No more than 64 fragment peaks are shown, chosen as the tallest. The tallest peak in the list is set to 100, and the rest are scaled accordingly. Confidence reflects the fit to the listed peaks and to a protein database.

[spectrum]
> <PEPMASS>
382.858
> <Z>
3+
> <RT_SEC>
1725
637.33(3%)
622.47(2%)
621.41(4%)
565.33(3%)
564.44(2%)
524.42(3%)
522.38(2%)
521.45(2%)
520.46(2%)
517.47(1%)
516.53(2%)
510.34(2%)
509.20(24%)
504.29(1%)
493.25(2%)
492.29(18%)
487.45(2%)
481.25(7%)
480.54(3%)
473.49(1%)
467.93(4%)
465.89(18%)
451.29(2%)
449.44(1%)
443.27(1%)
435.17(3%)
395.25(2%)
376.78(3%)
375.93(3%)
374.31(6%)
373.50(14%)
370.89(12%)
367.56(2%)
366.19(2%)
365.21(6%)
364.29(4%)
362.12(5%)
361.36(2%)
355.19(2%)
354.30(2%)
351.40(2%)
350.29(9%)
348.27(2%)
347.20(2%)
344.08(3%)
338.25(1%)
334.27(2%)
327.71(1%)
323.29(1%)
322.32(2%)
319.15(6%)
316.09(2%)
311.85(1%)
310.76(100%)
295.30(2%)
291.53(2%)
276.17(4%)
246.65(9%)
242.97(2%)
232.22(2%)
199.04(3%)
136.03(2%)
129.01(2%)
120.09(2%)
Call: ESYFKPYGR [very high, 98%]
PTMs: none | Chemical formula: C54H75N13O15 | Bonds covered: 4 of 8 | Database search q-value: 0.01 | Precursor neutral mass: 1145.552 Da
Labelled peaks:
120.09	imm(F)
136.03	imm(Y)
199.04	b2-H2O
246.65	y4²⁺
310.76	y5²⁺
362.12	b3-H2O
395.25	y3
465.89	y7²⁺
492.29	y4
493.25	y4 isotope
509.20	y8²⁺ or b4-H2O

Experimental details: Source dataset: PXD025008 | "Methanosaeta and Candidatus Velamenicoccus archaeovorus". Sample conditions: run type: fraction series; organism: Methanosaeta and Candidatus Velamenicoccus archaeovorus (enrichment culture); material: cells; medium: methanogenic medium with limonene as carbon source; fraction: gel slice 10. Protease used: trypsin. Fragmentation was carried out by CID, with LTQ Orbitrap Velos as the instrument. Fragment masses are of low resolution, good to about 0.5 m/z.